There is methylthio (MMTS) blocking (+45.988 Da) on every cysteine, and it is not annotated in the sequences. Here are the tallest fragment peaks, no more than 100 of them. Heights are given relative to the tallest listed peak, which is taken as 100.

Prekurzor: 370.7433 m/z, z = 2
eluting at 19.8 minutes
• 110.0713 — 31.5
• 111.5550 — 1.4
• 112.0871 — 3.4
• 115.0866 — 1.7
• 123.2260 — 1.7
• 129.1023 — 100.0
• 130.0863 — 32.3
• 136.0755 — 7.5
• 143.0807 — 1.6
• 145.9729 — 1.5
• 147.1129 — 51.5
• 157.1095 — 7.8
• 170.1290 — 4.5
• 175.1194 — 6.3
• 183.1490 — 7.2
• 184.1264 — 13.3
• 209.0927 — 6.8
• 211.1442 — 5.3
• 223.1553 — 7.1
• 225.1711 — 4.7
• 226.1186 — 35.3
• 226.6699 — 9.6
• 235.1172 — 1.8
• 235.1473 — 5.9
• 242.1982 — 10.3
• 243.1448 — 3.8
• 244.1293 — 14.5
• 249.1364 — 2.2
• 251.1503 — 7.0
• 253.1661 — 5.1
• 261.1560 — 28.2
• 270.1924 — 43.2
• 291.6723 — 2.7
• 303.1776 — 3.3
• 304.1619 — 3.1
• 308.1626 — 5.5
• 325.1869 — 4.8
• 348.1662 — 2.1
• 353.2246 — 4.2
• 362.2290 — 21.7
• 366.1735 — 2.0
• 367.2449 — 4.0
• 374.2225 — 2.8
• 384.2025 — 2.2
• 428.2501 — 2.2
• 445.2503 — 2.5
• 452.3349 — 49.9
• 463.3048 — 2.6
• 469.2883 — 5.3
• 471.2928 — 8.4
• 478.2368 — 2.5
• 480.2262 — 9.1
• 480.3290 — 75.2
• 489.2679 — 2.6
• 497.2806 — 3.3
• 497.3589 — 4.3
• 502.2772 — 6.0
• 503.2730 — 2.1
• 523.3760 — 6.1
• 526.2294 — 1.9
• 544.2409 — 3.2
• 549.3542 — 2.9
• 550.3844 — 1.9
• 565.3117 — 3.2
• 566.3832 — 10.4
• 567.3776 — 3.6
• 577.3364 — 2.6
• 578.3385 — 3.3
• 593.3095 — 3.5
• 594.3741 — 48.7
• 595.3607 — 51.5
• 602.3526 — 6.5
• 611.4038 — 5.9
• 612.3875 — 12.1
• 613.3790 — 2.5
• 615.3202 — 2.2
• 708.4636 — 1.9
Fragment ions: none
Sequence: not identified
Measured neutral mass: 739.472 Da

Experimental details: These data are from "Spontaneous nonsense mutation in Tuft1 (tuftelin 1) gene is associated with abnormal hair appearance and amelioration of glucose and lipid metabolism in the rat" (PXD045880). Derived from Rattus norvegicus. Proteins were proteolysed with trypsin. The measurements used Orbitrap Exploris 480 as the mass spectrometer and HCD for fragmentation.